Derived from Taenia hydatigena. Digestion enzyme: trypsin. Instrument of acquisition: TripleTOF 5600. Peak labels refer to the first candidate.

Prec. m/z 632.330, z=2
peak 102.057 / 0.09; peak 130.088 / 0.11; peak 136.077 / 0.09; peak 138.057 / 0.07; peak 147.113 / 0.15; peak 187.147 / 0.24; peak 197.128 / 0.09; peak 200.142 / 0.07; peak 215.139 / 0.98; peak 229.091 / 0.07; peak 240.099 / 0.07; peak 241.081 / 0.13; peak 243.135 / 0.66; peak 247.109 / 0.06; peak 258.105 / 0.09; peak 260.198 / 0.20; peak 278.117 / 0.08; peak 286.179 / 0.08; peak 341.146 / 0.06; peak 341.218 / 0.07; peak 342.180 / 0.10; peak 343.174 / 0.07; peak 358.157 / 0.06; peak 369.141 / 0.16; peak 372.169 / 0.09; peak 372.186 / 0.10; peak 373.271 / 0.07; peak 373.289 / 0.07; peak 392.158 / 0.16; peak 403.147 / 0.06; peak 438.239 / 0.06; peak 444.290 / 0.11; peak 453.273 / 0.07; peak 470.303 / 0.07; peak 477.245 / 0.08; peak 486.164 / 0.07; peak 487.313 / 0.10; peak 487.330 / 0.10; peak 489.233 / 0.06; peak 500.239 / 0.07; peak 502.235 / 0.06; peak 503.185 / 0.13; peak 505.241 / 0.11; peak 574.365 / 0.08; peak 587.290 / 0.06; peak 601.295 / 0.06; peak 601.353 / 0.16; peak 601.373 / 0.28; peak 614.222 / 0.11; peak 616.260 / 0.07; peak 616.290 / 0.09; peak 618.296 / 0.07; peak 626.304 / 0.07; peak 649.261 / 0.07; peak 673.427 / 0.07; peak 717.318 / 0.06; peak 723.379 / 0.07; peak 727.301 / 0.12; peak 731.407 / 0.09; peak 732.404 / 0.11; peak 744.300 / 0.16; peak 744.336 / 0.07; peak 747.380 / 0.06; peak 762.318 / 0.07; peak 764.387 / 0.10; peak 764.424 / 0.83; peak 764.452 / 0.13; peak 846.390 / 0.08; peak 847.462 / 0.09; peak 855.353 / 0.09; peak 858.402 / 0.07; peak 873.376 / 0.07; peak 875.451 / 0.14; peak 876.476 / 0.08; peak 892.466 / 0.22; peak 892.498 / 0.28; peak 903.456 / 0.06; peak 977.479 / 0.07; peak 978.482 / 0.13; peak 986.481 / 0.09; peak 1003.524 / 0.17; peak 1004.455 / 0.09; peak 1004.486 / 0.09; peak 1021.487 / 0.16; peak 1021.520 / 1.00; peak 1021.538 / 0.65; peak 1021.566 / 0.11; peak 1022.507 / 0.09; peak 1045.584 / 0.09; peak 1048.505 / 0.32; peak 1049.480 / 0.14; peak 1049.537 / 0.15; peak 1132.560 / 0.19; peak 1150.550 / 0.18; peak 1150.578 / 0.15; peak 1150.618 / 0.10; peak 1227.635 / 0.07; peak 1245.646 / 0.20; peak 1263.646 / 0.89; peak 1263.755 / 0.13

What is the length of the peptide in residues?
10 residues long.

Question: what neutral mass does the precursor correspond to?
1262.645 Da, where the mass equals 2 times (m/z − 1.00728).

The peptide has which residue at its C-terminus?
It is lysine (K).

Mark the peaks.
147.11 -> y1 +K; 260.20 -> y2 +L; 487.33 -> y4 +NL; 601.37 -> y5 +N; 764.42 -> y6 +Y; 892.50 -> y7 +Q; 1021.54 -> y8 +E; 1150.58 -> y9 +E; 243.14 -> b2 +LE; 500.24 -> b4 +EQ; 1004.46 -> b8; 130.09 -> y1-NH3; 470.30 -> y4-NH3; 875.45 -> y7-NH3; 438.24 -> y7-NH3++; 1003.52 -> y8-H2O; 1004.49 -> y8-NH3; 1132.56 -> y9-H2O; 873.38 -> b7-H2O; 215.14 -> a2; 341.22 -> int NLL; 342.18 -> int NNL; 392.16 -> int YNN; 505.24 -> int YNNL; 136.08 -> imm(Y)

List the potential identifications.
{"LEEQYNNLLK": "99%"}

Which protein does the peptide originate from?
Spectrin alpha chain (TcWFU_008185, A0ABR4QHQ2, Taenia crassiceps), residues 1061 to 1070; number of other genes with the same peptide: 1.

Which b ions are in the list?
b2, b4 and b8.